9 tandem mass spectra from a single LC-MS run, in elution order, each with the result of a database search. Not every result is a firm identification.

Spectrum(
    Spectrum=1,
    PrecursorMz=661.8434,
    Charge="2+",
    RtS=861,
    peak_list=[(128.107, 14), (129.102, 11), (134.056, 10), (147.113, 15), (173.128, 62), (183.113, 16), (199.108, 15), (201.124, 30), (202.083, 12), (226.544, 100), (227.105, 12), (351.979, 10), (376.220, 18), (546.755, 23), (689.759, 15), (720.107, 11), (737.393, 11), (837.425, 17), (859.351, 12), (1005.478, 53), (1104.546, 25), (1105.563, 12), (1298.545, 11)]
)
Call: none found

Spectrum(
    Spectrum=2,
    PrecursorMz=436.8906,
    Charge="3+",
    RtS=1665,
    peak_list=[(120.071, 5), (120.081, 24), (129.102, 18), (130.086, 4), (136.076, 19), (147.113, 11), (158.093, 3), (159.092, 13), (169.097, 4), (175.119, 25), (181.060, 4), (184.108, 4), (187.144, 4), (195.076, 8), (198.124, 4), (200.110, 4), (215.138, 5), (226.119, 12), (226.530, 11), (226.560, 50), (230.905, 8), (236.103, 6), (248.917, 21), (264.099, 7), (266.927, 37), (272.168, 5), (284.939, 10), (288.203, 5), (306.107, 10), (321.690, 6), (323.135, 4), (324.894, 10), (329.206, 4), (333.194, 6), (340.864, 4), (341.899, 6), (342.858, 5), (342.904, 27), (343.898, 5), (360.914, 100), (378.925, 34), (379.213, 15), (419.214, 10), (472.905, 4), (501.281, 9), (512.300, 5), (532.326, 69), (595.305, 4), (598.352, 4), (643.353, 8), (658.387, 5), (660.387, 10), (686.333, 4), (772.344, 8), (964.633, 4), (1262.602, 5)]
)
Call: no confident match

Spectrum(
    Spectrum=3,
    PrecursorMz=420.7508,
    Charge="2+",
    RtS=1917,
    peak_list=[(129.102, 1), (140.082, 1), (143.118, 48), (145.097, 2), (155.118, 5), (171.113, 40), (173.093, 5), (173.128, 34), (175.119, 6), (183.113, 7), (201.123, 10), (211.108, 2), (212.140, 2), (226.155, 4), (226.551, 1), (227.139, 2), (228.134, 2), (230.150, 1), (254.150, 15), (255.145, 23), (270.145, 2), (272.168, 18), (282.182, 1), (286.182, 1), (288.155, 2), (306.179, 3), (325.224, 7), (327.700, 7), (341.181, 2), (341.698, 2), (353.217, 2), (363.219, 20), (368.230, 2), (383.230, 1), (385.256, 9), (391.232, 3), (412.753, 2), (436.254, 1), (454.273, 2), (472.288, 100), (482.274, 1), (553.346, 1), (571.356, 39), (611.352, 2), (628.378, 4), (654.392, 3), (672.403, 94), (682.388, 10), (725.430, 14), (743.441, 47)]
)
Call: VTAPSPLR
ID confidence: 0.45
Alternatives: PTAVISPR (0.20); another sequence or form (0.35)
The evidence is split between these peptides.
Peaks accounted for for the leading candidate: 472.29 = y4; 173.13 = a2; 254.15 = b3-H2O; 201.12 = b2; 385.26 = y3; 183.11 = b2-H2O; 175.12 = y1; 270.15 = int. TAP; 454.27 = y4-H2O; 368.23 = y3-NH3; 228.13 = y4-NH3^2

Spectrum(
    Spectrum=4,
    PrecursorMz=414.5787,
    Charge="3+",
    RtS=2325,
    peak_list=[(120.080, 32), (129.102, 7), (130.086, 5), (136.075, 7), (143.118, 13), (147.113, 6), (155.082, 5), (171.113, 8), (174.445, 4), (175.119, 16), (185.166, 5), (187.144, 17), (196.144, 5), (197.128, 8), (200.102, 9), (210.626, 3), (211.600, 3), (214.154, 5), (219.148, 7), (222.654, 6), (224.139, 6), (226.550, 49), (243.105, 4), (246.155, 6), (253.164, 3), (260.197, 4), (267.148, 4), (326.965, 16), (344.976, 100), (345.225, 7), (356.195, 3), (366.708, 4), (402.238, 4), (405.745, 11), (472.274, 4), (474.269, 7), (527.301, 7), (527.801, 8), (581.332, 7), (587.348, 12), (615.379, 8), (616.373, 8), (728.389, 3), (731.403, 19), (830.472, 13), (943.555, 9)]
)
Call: VQAEVIKDIAR
ID confidence: 0.45
Alternatives: QRLRTQNVAR (0.05); another sequence or form (0.50)
The evidence is split between these peptides.
Peaks accounted for for the leading candidate: 175.12 = y1; 943.56 = y8; 474.27 = y4; 246.16 = y2; 472.27 = y8^2

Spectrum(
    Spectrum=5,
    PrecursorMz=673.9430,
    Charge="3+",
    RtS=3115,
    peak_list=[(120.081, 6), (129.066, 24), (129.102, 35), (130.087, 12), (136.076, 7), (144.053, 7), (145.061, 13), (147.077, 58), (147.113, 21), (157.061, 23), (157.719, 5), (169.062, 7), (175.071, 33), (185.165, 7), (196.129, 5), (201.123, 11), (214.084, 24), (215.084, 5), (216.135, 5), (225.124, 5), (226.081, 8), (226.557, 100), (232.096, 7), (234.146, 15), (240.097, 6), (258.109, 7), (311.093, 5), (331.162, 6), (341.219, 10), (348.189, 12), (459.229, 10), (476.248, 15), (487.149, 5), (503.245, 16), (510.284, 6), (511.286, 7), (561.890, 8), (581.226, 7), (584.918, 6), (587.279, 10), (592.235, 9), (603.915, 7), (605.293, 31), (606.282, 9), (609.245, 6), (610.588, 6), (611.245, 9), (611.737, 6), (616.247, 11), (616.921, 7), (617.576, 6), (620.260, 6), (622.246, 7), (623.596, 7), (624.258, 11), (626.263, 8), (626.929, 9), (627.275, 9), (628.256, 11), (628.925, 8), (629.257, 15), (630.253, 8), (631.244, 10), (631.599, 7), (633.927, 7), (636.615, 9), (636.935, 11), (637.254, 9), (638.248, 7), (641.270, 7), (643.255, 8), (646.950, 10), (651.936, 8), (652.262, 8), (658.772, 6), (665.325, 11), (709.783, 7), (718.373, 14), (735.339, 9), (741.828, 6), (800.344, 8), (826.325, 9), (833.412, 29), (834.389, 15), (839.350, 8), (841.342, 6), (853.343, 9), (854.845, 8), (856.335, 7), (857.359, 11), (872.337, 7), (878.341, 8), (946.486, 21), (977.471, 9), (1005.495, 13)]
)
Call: unknown

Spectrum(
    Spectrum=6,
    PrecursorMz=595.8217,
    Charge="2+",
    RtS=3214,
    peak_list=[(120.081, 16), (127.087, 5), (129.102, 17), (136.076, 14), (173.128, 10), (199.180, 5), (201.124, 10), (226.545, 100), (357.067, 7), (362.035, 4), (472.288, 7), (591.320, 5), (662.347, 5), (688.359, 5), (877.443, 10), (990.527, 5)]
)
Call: SLISQASSELR
ID confidence: 0.90
Intensity explained: 18%; Bond coverage: 3 of 10; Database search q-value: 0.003
Peaks accounted for: 201.12 = b2; 877.44 = y8; 173.13 = a2; 662.35 = y6; 990.53 = y9

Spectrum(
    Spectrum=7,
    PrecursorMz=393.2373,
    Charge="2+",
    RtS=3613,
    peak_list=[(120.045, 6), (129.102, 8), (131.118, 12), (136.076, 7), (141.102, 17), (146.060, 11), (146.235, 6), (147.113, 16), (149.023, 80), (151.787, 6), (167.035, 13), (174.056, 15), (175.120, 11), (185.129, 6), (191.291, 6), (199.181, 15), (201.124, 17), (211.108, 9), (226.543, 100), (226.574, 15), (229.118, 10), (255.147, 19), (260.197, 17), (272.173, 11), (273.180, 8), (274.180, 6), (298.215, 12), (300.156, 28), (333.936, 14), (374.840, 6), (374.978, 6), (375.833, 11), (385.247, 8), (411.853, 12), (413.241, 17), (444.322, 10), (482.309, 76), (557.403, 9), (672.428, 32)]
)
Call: no confident match

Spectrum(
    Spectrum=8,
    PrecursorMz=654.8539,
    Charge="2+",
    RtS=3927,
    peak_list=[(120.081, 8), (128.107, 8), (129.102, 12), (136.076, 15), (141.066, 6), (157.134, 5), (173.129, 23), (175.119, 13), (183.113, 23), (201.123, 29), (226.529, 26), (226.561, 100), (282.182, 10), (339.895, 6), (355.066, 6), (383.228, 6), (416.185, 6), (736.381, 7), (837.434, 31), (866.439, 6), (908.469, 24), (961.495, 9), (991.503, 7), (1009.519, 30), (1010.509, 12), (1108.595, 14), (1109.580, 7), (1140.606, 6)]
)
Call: unknown

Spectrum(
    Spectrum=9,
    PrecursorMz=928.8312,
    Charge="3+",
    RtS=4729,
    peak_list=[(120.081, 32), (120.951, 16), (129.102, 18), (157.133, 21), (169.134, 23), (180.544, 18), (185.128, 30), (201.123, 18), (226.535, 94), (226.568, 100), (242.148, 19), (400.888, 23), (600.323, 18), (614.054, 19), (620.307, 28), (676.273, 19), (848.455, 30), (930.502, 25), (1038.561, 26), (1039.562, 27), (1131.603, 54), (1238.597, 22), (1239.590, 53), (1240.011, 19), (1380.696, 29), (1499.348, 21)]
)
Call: none found

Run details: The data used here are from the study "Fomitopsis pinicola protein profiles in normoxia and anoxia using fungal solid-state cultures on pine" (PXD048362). Source organism: Fomitopsis pinicola. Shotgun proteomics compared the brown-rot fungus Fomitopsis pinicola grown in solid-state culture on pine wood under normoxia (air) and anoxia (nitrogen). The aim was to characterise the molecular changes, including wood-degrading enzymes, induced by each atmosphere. Proteins were digested with trypsin. Measurements were performed with Orbitrap Exploris 480 as the instrument.